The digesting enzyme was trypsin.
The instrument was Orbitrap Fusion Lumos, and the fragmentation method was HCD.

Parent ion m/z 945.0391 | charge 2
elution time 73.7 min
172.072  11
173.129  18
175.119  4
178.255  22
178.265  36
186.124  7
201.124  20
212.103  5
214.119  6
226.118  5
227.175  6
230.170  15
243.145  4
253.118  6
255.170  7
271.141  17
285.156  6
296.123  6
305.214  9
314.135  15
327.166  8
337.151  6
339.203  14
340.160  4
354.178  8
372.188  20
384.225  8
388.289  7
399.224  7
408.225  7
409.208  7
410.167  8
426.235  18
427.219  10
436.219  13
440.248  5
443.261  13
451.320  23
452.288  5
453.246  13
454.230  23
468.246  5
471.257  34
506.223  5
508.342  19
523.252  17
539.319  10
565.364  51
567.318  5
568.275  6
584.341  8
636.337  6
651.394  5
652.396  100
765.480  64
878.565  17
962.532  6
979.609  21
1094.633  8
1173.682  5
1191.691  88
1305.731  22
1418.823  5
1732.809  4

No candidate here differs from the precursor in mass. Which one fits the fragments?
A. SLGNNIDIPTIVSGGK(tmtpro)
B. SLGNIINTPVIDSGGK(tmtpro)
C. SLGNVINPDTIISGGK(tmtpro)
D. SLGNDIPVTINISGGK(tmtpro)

Choice C (SLGNVINPDTIISGGK(tmtpro)). The counts of b and y ions that match are 6 for A, 6 for B, 15 for C and 7 for D.

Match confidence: very strong, 99%
Peak identities: 652.396 is y4, 1191.691 is y9, 765.480 is y5, 565.364 is y3, 471.257 is b5, 451.320 is y1, 454.230 is b5-17, 1305.731 is y10, 979.609 is y7, 201.124 is b2, 372.188 is b4, 508.342 is y2, 173.129 is a2, 878.565 is y6, 271.141 is internal GNV, 314.135 is internal PDT, 443.261 is a5, 453.246 is b5-18, 172.072 is internal GN, 427.219 is internal PDTI, 305.214 is cleaved tag, 1094.633 is y8, 354.178 is b4-18, 384.225 is internal LGNV, 584.341 is b6, 186.124 is internal NV-28, 214.119 is internal NV, 285.156 is internal LGN, 296.123 is internal PDT-18, 227.175 is internal II, 1173.682 is y9-18, 1418.823 is y11, 212.103 is internal NP, 567.318 is b6-17